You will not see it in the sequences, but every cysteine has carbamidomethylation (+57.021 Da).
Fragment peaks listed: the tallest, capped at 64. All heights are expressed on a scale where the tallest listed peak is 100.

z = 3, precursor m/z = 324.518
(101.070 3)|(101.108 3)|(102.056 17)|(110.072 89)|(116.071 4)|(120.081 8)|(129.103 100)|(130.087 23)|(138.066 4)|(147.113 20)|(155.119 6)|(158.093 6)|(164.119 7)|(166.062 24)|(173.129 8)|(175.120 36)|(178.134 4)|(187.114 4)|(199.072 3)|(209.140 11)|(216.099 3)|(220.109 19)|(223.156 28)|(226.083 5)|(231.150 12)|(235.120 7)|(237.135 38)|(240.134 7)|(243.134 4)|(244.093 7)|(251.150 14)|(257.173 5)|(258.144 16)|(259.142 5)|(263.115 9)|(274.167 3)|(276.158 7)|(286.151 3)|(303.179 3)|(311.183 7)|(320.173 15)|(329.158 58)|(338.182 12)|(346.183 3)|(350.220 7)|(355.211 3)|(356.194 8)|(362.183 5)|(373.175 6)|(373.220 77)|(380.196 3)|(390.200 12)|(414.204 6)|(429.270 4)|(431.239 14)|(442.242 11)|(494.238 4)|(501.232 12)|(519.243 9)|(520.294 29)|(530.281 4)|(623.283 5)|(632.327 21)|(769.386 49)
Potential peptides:
1) RGDIVQQR 90%
Modified residues: none | Formula: C39H70N16O13 | Matched intensity: 14% | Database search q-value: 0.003 | Observed mass: 970.532 Da | Stretches of unproven order: R1-D3
Assignments: 101.070 [imm Q] | 158.093 [y1-NH3] | 175.120 [y1] | 286.151 [y2-NH3] | 303.179 [y2] | 329.158 [b3] | 431.239 [y3] | 442.242 [b4]
Probable co-eluting peptide: TVHIENEK (3+), giving 147.113 [y1] | 276.158 [y2] | 338.182 [b3] | 390.200 [y3] | 519.243 [y4] | 632.327 [y5] | 769.386 [y6]

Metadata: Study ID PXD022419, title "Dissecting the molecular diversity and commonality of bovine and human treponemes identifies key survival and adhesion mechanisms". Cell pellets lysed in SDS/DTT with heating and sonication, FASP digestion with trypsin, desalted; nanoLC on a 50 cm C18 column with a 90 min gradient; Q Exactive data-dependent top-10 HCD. Experimental condition: material: cell pellet. The digesting enzyme was trypsin. Recorded on Q Exactive.